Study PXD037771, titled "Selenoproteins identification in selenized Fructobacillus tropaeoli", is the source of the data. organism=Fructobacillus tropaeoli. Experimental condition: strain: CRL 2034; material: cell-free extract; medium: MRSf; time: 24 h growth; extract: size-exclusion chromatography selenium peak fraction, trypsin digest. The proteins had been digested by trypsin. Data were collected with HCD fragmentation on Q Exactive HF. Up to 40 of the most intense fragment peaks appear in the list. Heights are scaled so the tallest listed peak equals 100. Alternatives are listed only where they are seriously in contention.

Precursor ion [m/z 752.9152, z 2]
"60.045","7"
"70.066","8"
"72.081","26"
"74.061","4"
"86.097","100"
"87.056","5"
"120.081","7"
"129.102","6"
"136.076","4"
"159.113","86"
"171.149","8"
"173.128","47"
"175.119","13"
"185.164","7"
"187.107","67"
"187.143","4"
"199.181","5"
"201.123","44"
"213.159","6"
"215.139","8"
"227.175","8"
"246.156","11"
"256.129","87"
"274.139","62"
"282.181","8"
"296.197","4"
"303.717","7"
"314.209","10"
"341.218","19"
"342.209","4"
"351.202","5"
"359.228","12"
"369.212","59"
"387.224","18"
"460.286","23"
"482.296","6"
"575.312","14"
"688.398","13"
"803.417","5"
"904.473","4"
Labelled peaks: 175.119 -> y1, 246.156 -> y2, 460.286 -> y4, 575.312 -> y5, 688.398 -> y6, 803.417 -> y7, 904.473 -> y8, 187.107 -> b2, 274.139 -> b3, 387.224 -> b4, 342.209 -> y3-NH3, 256.129 -> b3-H2O, 369.212 -> b4-H2O, 482.296 -> b5-H2O, 60.045 -> a1, 159.113 -> a2, 359.228 -> a4, 173.128 -> int SI-CO, 187.143 -> int LT-CO, 199.181 -> int IL-CO, 201.123 -> int SI, 215.139 -> int LT, 227.175 -> int IL, 296.197 -> int SIL-H2O, 314.209 -> int SIL, 72.081 -> imm V, 74.061 -> imm T, 86.097 -> imm L/I
Possible identities: {"SVSILTTDIDTIAR": "very high, 99%"}
Chemical formula: C64H113N17O24 | Backbone bonds with an ion: 10 of 13 | Protein's organism: Fructobacillus tropaeoli